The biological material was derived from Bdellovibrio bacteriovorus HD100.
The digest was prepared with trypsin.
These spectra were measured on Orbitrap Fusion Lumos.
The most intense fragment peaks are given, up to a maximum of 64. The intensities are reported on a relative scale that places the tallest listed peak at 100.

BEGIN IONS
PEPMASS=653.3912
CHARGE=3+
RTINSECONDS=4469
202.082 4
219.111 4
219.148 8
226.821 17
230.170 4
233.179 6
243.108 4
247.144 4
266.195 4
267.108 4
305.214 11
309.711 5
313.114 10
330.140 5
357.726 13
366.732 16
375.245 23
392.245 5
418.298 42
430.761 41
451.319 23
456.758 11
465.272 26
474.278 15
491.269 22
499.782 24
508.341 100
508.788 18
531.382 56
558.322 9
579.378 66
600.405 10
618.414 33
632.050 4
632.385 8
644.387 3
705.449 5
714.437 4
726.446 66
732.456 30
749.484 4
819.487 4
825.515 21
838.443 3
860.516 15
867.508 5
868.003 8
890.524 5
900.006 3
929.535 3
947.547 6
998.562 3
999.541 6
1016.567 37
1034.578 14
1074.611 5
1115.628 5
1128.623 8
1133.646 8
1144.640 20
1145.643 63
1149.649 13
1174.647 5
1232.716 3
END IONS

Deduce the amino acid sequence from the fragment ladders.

The precursor at m/z 653.3912, charge 3+, has a neutral mass of 1957.152 Da.

Here is the y series, read from the C-terminus and starting from water plus a proton (19.018):
y1 451.319: +432.301 = K(+304.21)
y2 508.341: +57.022 = G
y3 579.378: +71.037 = A
y4 726.446: +147.068 = F
y5 825.515: +99.069 = V
Step from the last y ion to MH+: 1132.64 = an open gap

The b-ion series, read from the N-terminus, with a start of 1.007 (one proton):
b1 418.298: +417.291 = L/I with the terminal +304.21
b2 531.382: +113.084 = L/I
b3 618.414: +87.032 = S
b4 732.456: +114.042 = N
b5 860.516: +128.060 = Q
b6 947.547: +87.031 = S
b7 1034.578: +87.031 = S
b8 1133.646: +99.068 = V
b9 1232.716: +99.070 = V

Match: (+304.21)-ILSNQSSVVFAGK(+304.21), calculated mass 1957.149 Da. The mass differences alone cannot distinguish L from I.

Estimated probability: 99%
Peak identities: 508.341: y2 | 579.378: y3 | 726.446: y4 | 531.382: b2 | 418.298: b1 | 1016.567: b7-18 | 618.414: b3 | 732.456: b4 | 451.319: y1 | 825.515: y5 | 860.516: b5 | 1034.578: b7 | 305.214: whole tag | 600.405: b3-18 | 219.148: internal VF-28 | 1133.646: b8 | 947.547: b6 | 330.140: internal SNQ | 1115.628: b8-18 | 202.082: internal SN | 243.108: internal NQ | 247.144: internal VF | 219.111: internal FA | 1232.716: b9 | 929.535: b6-18